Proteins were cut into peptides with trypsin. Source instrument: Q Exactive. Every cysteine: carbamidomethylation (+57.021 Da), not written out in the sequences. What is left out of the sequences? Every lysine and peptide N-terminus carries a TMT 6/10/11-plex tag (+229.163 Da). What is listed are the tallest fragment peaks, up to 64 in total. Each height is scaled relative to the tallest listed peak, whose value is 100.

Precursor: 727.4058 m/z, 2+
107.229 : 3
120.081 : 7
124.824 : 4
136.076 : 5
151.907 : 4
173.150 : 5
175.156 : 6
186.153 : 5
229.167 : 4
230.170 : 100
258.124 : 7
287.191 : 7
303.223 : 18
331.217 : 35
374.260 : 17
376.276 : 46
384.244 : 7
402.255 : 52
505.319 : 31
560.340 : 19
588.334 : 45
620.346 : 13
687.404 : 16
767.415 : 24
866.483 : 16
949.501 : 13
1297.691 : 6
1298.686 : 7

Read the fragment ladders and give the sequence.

The uncharged mass of the precursor at m/z 727.4058 (2+) is 1452.797 Da.

y series, reading in from the C-terminus, initial value water plus a proton (19.018):
y1 376.276: +357.258 = K(+229.16)
y2 505.319: +129.043 = E
y3 620.346: +115.027 = D
y4 767.415: +147.069 = F
y5 866.483: +99.068 = V
Gap between the last y ion and the whole peptide (MH+): 587.32 = a gap (residues unknown)

With a proton (1.007) as the starting point, the b ladder from the N-terminus reads:
b1 331.217: +330.210 = T with the terminal +229.16
b2 402.255: +71.038 = A
b3 588.334: +186.079 = W
b4 687.404: +99.070 = V
b6 949.501: +262.097 = possibly D + F, or M + M (order not shown)
Mass difference, last b ion to MH+ minus H2O: 486.29 = possibly E + K(+229.16) (order not shown)

The peptide TAWVFDEK is the match, with a theoretical mass of 1452.802 Da.

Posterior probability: 99%
Peak annotations: 120.081 [immonium F], 230.170 [tag ion], 258.124 [int. AW], 303.223 [a1], 331.217 [b1], 374.260 [a2], 376.276 [y1], 384.244 [b2-H2O], 402.255 [b2], 505.319 [y2], 560.340 [a3], 588.334 [b3], 620.346 [y3], 687.404 [b4], 767.415 [y4], 866.483 [y5], 949.501 [b6]